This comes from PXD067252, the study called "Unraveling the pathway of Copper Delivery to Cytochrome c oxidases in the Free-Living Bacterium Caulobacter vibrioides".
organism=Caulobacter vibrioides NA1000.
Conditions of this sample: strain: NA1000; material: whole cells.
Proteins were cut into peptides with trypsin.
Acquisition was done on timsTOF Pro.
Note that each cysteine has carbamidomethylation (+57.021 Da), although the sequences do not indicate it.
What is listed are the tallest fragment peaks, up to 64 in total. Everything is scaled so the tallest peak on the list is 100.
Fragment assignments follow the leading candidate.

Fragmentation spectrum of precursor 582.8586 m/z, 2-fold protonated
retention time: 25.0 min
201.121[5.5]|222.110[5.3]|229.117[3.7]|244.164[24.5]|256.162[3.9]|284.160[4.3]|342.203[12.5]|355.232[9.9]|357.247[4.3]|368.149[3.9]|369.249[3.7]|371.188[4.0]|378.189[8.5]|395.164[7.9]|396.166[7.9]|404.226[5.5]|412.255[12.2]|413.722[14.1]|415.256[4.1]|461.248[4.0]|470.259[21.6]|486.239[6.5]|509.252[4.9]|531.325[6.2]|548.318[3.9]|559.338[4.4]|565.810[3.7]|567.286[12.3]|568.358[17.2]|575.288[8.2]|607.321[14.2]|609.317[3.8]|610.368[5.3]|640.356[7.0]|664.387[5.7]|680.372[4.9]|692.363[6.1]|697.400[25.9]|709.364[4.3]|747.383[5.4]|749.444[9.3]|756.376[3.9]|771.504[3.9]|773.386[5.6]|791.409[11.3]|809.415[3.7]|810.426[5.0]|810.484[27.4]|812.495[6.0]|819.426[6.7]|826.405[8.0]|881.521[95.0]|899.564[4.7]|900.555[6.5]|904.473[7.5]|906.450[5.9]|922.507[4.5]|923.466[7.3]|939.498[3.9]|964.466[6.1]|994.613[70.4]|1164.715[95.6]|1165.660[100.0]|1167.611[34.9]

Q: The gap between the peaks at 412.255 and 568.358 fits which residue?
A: Spacing 156.103 -> arginine (R), residue mass 156.101.

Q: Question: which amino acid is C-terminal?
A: Residue: lysine (K).

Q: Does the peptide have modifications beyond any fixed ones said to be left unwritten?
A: Negative.

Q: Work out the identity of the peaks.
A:
- y2, 244.164
- b4, 355.232
- y4, 412.255
- y5, 568.358
- y6-NH3, 680.372
- y6, 697.400
- y7, 810.484
- y8, 881.521
- y9, 994.613
- p, 1164.715

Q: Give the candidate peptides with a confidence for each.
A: AVIAIERPAPK, secure, 99%